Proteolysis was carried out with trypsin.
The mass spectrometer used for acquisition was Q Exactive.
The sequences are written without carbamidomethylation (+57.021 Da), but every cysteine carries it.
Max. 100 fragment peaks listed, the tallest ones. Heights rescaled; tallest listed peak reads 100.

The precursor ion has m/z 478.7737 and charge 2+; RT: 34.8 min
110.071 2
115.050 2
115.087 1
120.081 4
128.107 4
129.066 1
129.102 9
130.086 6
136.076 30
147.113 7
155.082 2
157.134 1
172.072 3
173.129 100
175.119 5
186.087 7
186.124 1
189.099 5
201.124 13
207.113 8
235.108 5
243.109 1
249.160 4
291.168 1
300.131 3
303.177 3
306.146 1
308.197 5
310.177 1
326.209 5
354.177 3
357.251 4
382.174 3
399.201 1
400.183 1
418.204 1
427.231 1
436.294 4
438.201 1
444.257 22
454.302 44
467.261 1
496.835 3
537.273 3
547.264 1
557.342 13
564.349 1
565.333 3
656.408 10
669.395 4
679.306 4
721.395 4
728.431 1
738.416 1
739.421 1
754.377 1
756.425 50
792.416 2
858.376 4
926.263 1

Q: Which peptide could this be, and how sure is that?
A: SISSQPPIK (high)

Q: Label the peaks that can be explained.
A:
  147.113 y1 +K
  357.251 y3 +PI
  454.302 y4 +P
  669.395 y6 +SQ
  756.425 y7 +S
  201.124 b2 +SI
  129.102 y1-H2O
  130.086 y1-NH3
  436.294 y4-H2O
  565.333 y5-NH3
  738.416 y7-H2O
  173.129 a2
  308.197 PPI internal
  400.183 SSQP internal

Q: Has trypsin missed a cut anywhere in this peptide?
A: No, none.

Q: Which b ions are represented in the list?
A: b2.

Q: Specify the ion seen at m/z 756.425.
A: Ion y7 is the peak at m/z 756.425: the last 7 residues (SSQPPIK), charge 1+.

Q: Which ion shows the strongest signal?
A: m/z 173.129 is assigned as a2, that is, the first 2 residues (SI), charge 1+, minus CO.